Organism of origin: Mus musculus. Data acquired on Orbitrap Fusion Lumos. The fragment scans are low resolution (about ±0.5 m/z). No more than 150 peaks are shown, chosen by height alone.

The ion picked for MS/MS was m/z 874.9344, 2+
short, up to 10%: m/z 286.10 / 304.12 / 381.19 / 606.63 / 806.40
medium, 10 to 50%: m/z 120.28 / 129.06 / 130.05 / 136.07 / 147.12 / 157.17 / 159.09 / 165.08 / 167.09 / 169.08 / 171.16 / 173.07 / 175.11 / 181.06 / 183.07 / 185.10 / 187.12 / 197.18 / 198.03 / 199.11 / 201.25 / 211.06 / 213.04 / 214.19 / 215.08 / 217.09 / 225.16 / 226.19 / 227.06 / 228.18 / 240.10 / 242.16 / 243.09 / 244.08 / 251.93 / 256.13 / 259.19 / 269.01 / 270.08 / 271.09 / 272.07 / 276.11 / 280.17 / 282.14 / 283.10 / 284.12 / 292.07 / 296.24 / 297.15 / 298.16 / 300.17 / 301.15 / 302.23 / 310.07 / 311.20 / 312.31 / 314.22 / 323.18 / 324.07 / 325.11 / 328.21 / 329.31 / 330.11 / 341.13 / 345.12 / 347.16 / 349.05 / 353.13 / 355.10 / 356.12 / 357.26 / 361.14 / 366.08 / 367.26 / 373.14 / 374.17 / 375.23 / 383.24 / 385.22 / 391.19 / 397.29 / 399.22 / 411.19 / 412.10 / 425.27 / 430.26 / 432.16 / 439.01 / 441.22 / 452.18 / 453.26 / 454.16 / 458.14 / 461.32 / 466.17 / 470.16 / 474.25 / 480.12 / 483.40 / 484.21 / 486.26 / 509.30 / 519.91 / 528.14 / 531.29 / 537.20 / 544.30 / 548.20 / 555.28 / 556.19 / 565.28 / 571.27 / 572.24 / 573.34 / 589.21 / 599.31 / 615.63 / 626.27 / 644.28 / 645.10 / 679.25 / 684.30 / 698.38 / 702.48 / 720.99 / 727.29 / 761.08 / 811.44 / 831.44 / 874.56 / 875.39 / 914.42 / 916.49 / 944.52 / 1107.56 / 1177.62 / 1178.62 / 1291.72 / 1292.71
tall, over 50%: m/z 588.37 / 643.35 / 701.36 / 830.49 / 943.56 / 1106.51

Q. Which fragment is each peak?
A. y1 = 175.11, y2 = 304.12, y3 = 361.14, y4 = 474.25, y5 = 531.29, y6 = 588.37, y7 = 701.36, y8 = 830.49, y9 = 943.56, y10 = 1106.51, y11 = 1177.62, y12 = 1291.72, b2 = 183.07, b3 = 330.11, b4 = 458.14, b5 = 572.24, b6 = 643.35, b7 = 806.40, y2-H2O = 286.10, y6-NH3 = 571.27, b2-H2O = 165.08, b4-NH3 = 441.22, b5-NH3 = 555.28, b6-NH3 = 626.27, immonium Y = 136.07, b5-NH3 iso1 = 556.19, b5 iso1 = 573.34, y6 iso1 = 589.21, b6 iso1 = 644.28, y7 iso1 = 702.48, y8 iso1 = 831.44, y9 iso1 = 944.52, y10 iso1 = 1107.56, y11 iso1 = 1178.62, y12 iso1 = 1292.71

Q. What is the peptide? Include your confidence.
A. [Dehydrated]-EAFQNAYLELGGLGER
Confidence: 99%
Close rivals: -

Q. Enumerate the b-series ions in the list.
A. b2, b3, b4, b5, b6 and b7.

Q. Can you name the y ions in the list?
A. y1, y2, y3, y4, y5, y6, y7, y8, y9, y10, y11 and y12.